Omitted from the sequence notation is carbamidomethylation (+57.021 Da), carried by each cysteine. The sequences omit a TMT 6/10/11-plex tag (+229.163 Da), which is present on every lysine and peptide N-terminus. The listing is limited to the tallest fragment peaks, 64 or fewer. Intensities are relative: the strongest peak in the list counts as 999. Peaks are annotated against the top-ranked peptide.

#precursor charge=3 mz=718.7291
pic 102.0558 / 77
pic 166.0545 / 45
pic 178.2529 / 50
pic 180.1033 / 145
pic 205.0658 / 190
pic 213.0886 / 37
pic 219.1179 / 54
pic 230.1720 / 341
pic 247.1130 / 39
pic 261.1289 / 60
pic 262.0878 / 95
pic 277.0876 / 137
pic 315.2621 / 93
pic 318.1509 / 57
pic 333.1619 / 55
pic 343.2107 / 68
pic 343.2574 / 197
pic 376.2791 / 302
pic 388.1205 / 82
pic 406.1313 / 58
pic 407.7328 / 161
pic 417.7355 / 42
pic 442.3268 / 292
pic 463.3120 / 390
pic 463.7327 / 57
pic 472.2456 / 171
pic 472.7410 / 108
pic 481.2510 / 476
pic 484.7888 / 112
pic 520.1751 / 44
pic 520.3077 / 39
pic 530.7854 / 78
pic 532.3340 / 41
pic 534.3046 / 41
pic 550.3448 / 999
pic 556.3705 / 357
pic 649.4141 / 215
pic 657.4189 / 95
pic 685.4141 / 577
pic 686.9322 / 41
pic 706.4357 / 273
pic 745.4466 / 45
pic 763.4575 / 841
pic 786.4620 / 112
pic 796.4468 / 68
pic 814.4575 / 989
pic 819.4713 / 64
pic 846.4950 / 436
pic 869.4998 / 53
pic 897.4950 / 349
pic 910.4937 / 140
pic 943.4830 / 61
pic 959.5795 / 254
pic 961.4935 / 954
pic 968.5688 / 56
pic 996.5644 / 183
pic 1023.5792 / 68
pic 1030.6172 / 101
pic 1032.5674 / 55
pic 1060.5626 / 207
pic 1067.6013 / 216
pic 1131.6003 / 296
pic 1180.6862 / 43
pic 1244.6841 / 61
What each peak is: 102.0558: imm. E; 205.0658: int(M[+15.9949]G); 219.1179: int(M[+15.9949]V-CO); 230.1720: tag ion; 247.1130: int(M[+15.9949]V); 261.1289: int(LM[+15.9949]); 262.0878: int(M[+15.9949]GG); 277.0876: int(EM[+15.9949]); 315.2621: a1; 318.1509: int(M[+15.9949]VA); 343.2574: b1; 376.2791: y1; 388.1205: int(EEM[+15.9949]-H2O); 406.1313: int(EEM[+15.9949]); 442.3268: b2; 463.3120: y2; 520.1751: int(NEEM[+15.9949]); 532.3340: y3-H2O; 550.3448: y3; 556.3705: b3; 649.4141: y4; 657.4189: a4; 685.4141: b4; 706.4357: y5; 745.4466: y6-H2O; 763.4575: y6; 786.4620: a5; 796.4468: b5-H2O; 814.4575: b5; 846.4950: y7-CH4SO; 897.4950: b6-CH4SO; 910.4937: y7; 943.4830: b6-H2O; 959.5795: y8-CH4SO; 961.4935: b6; 996.5644: b7-CH4SO; 1023.5792: y8; 1030.6172: y9-CH4SO; 1032.5674: a7; 1060.5626: b7; 1067.6013: b8-CH4SO; 1131.6003: b8; 1180.6862: b9-CH4SO; 1244.6841: b9
Assignment: IVNEEM[+15.9949]VALM[+15.9949]GGVSSK
Probability: 0.99
Modifications: oxidation on M6 and oxidation on M10 | Molecular formula: C86[13C]8H162N20[15N]2O30S2 | Intensity explained: 85% | Bond coverage: 15 of 15 | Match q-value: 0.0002 | From protein: Signal recognition particle protein (ffh, B8FRL7) | Taxon: Desulfitobacterium hafniense | Order not shown by the fragments: none

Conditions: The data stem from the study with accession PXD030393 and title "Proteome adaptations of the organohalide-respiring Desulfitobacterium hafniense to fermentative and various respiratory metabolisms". Sample source (organism): Desulfitobacterium hafniense DCB-2. Sample conditions: strain: DCB-2; material: cells; extract: OFF-Gel peptide fraction; fraction: 02. Proteolysis: trypsin. Mass spectrometer Orbitrap Fusion Lumos, fragmentation HCD.